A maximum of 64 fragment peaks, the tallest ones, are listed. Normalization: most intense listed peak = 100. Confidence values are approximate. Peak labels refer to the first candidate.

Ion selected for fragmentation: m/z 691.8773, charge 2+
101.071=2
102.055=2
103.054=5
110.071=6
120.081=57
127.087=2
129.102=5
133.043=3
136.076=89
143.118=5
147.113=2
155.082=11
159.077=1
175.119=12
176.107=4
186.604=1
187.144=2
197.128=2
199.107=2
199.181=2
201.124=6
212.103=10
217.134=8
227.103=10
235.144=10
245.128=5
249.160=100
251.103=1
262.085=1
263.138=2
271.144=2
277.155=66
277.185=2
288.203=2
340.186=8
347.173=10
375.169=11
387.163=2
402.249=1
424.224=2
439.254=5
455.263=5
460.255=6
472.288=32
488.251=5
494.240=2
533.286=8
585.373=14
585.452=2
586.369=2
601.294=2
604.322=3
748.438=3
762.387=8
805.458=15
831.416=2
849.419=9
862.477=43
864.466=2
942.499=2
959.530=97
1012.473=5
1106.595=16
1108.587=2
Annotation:
120.081: imm. F
127.087: internal-PG-CO
136.076: imm. Y
155.082: internal-PG
175.119: y(1)
201.124: internal-SL
212.103: internal-PGG
217.134: internal-FP-CO
245.128: internal-FP
249.160: a(2)
277.155: b(2)
288.203: y(2)
375.169: internal-PGGY
424.224: b(3)
455.263: y(4)-NH3
472.288: y(4)
488.251: internal-PGGYL
585.373: y(5)
586.369: y(5) 13C
748.438: y(6)
805.458: y(7)
862.477: y(8)
942.499: y(9)-NH3
959.530: y(9)
1106.595: y(10)
What it could be:
* YIFPGGYLPSLR, almost certain, 99%
Modifications: none | Chemical formula: C68H99N15O16 | Backbone bonds with an ion: 9 of 11 | Observed mass: 1381.740 Da | Residues whose order the peaks leave open: Y1-I2, P9-S10

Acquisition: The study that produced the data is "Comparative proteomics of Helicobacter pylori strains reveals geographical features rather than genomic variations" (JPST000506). Sample conditions: organism: Helicobacter pylori. Proteolysis: trypsin.